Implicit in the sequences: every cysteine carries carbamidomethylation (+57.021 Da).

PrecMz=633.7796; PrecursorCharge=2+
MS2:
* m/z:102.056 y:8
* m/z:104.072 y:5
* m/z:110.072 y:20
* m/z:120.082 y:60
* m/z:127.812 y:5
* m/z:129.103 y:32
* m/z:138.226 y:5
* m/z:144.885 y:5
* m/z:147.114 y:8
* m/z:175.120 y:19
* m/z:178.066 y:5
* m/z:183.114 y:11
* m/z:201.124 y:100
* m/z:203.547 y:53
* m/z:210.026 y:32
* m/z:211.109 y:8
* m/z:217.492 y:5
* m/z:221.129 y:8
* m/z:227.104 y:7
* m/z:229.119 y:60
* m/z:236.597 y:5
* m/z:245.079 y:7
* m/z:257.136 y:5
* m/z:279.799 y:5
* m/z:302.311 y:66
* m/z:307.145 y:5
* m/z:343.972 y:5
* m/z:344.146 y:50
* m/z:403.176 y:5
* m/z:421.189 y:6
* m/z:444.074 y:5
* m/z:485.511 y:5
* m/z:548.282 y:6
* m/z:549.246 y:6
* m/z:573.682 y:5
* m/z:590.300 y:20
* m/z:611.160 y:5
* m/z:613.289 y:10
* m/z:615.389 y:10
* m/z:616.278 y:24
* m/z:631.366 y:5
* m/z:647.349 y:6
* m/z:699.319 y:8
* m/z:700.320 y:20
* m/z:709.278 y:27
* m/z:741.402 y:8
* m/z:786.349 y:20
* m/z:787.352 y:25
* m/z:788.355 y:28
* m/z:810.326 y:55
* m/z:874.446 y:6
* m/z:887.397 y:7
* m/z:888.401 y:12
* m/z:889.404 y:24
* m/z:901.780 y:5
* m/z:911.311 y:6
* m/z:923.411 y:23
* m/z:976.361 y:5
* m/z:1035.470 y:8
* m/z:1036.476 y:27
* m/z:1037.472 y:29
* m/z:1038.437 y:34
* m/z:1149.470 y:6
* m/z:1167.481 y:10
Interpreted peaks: imm. E = 102.06; y1-H2O = 129.10; y1 = 147.11; a2 = 201.12; b2-H2O = 211.11; b2 = 229.12; y2 = 307.15; b3 = 344.15; y3-H2O = 403.18; y3 = 421.19; y4 = 549.25; y5 = 709.28; y6 = 810.33; y7 = 923.41; y8 = 1038.44; y9-H2O = 1149.47; y9 = 1167.48
Assignment: VEDITCQNCK
Assignment confidence: very high, 99%
Modifications: only the fixed ones
Formula: C49H83N15O20S2
Theoretical neutral mass: 1265.5380 Da
Precursor mass error: +5.2 ppm
Cleavages seen: 9 of 9
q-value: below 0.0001
Protein: Zygote arrest 1 (ZAR1, Q1PSA0)
Organism: Bos taurus
Neutral mass: 1265.545 Da
Residues whose order the peaks leave open: none

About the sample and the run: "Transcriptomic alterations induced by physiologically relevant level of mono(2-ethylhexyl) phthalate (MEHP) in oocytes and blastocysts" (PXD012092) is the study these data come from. The origin of the sample is Bos taurus. Recorded for this sample: material: in vitro matured oocytes (pool of 200). The proteins were cleaved with trypsin. The spectra were recorded on Q Exactive.